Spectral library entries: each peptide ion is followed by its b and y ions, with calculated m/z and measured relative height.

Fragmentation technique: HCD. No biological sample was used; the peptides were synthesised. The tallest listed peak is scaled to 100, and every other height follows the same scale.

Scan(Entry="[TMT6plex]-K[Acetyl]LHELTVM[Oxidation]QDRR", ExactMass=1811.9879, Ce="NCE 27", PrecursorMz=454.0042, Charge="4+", mzs=[166.114, 175.119, 200.642, 223.627, 325.713, 331.220, 390.234, 400.276, 410.708, 434.219, 446.776, 461.232, 497.300, 513.360, 517.774, 546.834, 582.296, 650.419, 650.825, 741.895], intensities=[71, 19, 7, 5, 100, 17, 92, 32, 10, 17, 41, 41, 31, 45, 65, 13, 89, 11, 9, 11], ion=["y2++", "y1+", "b1++", "y3++", "b3++", "y2+", "b4++", "b1+", "y6++", "y10+++", "b5++", "y7++", "b6++", "b2+", "y8++", "b7++", "y9++", "b3+", "y10++", "b10++"])

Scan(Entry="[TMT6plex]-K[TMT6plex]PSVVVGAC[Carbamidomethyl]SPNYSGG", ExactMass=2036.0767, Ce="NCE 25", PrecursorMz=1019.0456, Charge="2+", mzs=[383.156, 587.428, 594.252, 598.892, 678.907, 681.284, 722.423, 827.971, 841.315, 870.581, 909.503, 953.019, 969.373, 969.650, 981.530, 1068.442, 1068.718, 1125.740, 1167.510, 1196.777, 1356.807, 1443.839, 1450.663], intensities=[5, 48, 69, 8, 15, 20, 31, 51, 10, 10, 100, 82, 14, 27, 15, 12, 44, 10, 6, 22, 22, 39, 11], ion=["y4+", "b1+", "y6+", "b8++", "b9++", "y7+", "b10++", "b12++", "y8+", "b4+", "b13++", "b14++", "y10+", "b5+", "b15++", "y11+", "b6+", "b7+", "y12+", "b8+", "b9+", "b10+", "y15+"])

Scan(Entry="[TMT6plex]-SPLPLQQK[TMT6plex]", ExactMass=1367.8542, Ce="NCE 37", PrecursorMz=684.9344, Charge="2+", mzs=[317.202, 376.276, 414.255, 421.768, 478.311, 504.334, 526.837, 527.339, 624.392, 632.393, 737.476, 745.477, 842.530, 865.534, 955.614, 993.593, 1052.667], intensities=[66, 27, 7, 19, 2, 28, 3, 47, 2, 29, 10, 11, 100, 13, 8, 6, 45], ion=["b1+", "y1+", "b2+", "y5++", "y6++", "y2+", "y7++", "b3+", "b4+", "y3+", "b5+", "y4+", "y5+", "b6+", "y6+", "b7+", "y7+"])

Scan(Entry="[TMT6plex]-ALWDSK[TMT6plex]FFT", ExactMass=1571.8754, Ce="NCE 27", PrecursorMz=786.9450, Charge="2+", mzs=[301.207, 414.291, 580.347, 600.371, 653.882, 715.398, 727.416, 802.430, 858.492, 973.519, 1159.599, 1272.683], intensities=[23, 27, 29, 14, 48, 89, 100, 4, 88, 20, 35, 26], ion=["b1+", "b2+", "b6++", "b3+", "b7++", "b4+", "b8++", "b5+", "y5+", "y6+", "y7+", "y8+"])

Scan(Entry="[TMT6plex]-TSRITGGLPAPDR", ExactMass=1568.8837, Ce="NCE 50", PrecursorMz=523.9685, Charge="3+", mzs=[175.119, 278.148, 287.679, 290.146, 331.218, 387.199, 418.250, 423.256, 451.766, 458.236, 508.309, 555.289, 556.835, 574.351, 668.373, 725.394, 782.416, 788.483, 845.504, 883.463, 902.526, 996.547, 1015.610], intensities=[100, 1, 8, 5, 13, 19, 7, 2, 15, 10, 11, 23, 3, 2, 2, 2, 7, 1, 1, 7, 8, 2, 2], ion=["y1+", "y5++", "b3++", "y2+", "b1+", "y3+", "b2+", "b6++", "b7++", "y4+", "b8++", "y5+", "b9++", "b3+", "y6+", "y7+", "y8+", "b5+", "b6+", "y9+", "b7+", "y10+", "b8+"])

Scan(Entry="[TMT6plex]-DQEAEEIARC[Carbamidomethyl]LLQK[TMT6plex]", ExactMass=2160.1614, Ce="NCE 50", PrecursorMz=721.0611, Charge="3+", mzs=[345.197, 376.276, 473.256, 504.334, 523.821, 559.339, 602.298, 615.881, 617.418, 636.325, 673.335, 680.403, 730.502, 802.378, 890.533, 931.421, 1044.505, 1115.542], intensities=[97, 54, 54, 34, 1, 1, 100, 2, 25, 4, 68, 1, 8, 87, 7, 91, 16, 9], ion=["b1+", "y1+", "b2+", "y2+", "y6++", "y7++", "b3+", "y8++", "y3+", "b9++", "b4+", "y9++", "y4+", "b5+", "y5+", "b6+", "b7+", "b8+"])